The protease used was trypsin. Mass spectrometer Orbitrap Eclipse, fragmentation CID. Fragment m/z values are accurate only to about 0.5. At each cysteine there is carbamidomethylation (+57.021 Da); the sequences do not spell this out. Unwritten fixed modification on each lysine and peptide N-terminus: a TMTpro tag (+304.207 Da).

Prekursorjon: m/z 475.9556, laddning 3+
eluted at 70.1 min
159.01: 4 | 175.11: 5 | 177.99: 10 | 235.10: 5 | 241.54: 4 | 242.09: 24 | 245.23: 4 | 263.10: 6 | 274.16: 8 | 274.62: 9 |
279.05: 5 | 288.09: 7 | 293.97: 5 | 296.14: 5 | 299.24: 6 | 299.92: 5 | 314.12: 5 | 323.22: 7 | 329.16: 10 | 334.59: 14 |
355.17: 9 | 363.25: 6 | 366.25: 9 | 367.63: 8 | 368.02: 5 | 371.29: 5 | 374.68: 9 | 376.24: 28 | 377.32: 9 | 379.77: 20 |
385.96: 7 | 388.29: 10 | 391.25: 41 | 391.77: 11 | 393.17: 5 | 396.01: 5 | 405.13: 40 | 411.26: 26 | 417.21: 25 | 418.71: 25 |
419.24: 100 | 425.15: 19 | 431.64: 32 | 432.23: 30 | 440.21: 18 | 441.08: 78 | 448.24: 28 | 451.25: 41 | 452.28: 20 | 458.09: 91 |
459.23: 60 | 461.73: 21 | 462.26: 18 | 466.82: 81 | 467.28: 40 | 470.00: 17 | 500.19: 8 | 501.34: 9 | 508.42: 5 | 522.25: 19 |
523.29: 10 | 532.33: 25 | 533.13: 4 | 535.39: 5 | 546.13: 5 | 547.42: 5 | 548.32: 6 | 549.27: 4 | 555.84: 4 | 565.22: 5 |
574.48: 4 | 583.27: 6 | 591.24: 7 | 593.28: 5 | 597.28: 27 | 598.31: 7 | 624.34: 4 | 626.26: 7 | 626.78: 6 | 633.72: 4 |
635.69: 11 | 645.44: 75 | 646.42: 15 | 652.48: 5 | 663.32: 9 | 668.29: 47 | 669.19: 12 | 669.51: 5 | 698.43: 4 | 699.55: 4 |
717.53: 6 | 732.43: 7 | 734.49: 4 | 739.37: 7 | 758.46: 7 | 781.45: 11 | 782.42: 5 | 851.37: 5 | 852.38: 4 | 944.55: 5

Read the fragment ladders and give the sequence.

Charge 3+ and m/z 475.9556 put the neutral mass of the precursor at 1424.845 Da.

y ions in order from the C-terminus, measured from water plus a proton (19.018):
y1 175.11: +156.09 = R
y2 274.16: +99.05 = V
y3 411.26: +137.10 = H
y(n) 597.28: +186.02 = a mass that would fit W, or A + D, or E + G, or S + V
y(n) 668.29: +71.01 = A
y(n) 781.45: +113.16 = L/I
Interval from the last y ion to the full peptide (MH+): 644.40 = an unresolved gap

b series, read from the N-terminus, beginning at a proton (1.007):
b(n) 532.33: +531.32 = a mass that would fit A + R, or L/I + N, or Q + V, after taking off the terminal +304.21
b(n) 645.44: +113.11 = L/I
b(n) 758.46: +113.02 = L/I
b(n) 944.55: +186.09 = a mass that would fit W, or A + D, or E + G, or S + V

Given the precursor mass, the b ion at 944.55 and the y ion at 597.28 break bonds that are 114.97 apart: D
Given the precursor mass, the b ion at 944.55 and the y ion at 411.26 break bonds that are 71.05 apart: A

What the steps support is <gap 531.32>LLADAHVR; they leave the rest open. L = Leu or Ile.

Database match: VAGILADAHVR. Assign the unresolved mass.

The gap of 531.32 is (+304.21)-VAG, calculated 531.334.
Total: 1424.842 Da calculated, 1424.845 Da from the precursor.

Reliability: 0.98
Explained peaks: 175.11 y1 | 274.16 y2 | 411.26 y3 | 597.28 y5 | 668.29 y6 | 334.59 y6^2 | 781.45 y7 | 391.25 y7^2 | 448.24 y8^2 | 532.33 b3 | 645.44 b4 | 758.46 b5 | 379.77 b5^2 | 944.55 b7 | 376.24 a1 | 470.00 precursor-18^3 | 533.13 b3 M+1 | 598.31 y5 M+1 | 646.42 b4 M+1 | 669.19 y6 M+1 | 782.42 y7 M+1